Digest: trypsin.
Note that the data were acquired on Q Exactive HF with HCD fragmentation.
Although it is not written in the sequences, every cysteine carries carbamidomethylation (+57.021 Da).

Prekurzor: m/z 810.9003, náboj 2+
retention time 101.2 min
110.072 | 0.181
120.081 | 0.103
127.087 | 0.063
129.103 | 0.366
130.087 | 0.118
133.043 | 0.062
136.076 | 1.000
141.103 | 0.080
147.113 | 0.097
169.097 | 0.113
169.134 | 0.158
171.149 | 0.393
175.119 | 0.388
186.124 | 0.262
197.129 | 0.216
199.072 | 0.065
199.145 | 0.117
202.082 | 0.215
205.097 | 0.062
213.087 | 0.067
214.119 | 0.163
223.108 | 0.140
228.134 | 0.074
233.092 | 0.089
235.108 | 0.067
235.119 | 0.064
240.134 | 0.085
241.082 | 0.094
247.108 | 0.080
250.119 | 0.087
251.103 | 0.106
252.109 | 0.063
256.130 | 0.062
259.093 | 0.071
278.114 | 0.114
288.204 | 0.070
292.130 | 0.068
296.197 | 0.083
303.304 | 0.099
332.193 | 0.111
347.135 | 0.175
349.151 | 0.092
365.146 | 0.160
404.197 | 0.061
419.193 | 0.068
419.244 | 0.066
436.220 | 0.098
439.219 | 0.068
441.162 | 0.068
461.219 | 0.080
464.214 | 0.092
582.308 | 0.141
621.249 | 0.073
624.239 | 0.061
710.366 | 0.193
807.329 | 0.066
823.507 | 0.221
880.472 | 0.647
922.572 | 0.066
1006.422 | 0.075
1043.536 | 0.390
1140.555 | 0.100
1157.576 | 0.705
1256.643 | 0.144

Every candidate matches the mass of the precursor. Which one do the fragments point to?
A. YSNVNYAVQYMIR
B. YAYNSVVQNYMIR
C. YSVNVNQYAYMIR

Select A (YSNVNYAVQYMIR). Matches among the b and y ions: 12 for A, 5 for B and 7 for C.

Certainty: very strong, 99%
Assigned peaks:
- 136.076: imm Y
- 175.119: y1
- 186.124: int. NV-CO
- 202.082: int. SN
- 214.119: int. NV
- 223.108: a2
- 228.134: int. VQ
- 233.092: b2-H2O
- 235.108: int. YA
- 250.119: int. NY-CO
- 251.103: b2
- 278.114: int. NY
- 288.204: y2
- 292.130: int. QY
- 347.135: b3-H2O
- 349.151: int. NYA
- 365.146: b3
- 419.244: y3
- 436.220: a4
- 464.214: b4
- 582.308: y4
- 710.366: y5
- 880.472: y7
- 1043.536: y8
- 1140.555: y9-NH3
- 1157.576: y9
- 1256.643: y10